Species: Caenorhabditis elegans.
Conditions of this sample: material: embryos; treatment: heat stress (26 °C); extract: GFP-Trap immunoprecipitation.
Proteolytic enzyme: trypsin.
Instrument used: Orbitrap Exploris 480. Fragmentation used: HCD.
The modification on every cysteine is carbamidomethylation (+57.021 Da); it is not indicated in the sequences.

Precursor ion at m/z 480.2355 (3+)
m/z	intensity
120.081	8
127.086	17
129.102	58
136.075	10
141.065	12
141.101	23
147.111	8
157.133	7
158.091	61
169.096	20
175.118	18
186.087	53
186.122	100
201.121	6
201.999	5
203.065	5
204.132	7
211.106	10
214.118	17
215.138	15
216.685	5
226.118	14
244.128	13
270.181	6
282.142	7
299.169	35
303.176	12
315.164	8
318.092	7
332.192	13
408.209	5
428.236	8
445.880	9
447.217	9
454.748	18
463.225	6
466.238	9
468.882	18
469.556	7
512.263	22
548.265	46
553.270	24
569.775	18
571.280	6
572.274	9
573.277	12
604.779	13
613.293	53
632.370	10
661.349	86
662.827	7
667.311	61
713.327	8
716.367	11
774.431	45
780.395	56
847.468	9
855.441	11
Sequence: NVSDDKLNSYQR
ID confidence: 99%
Explained intensity: 45% | Backbone bonds with an ion: 11 of 11 | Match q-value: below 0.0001 | Protein's organism: Caenorhabditis elegans | Neutral mass: 1437.685 Da
Fragment annotation:
ion	m/z
y_1 +R	175.12
y_2 +Q	303.18
y_3 +Y	466.24
y_4 +S	553.27
y_5 +N	667.31
y_6 +L	780.40
y_7++ +K	454.75
y_8++ +D	512.26
y_9++ +D	569.78
y_10++ +S	613.29
y_11++ +V	662.83
b_2 +NV	214.12
y_1-NH3	158.09
y_10-NH3++	604.78
a_2	186.12
internal SD	203.07
internal DK	244.13
internal LNS	315.16
internal SDD	318.09
imm Y	136.08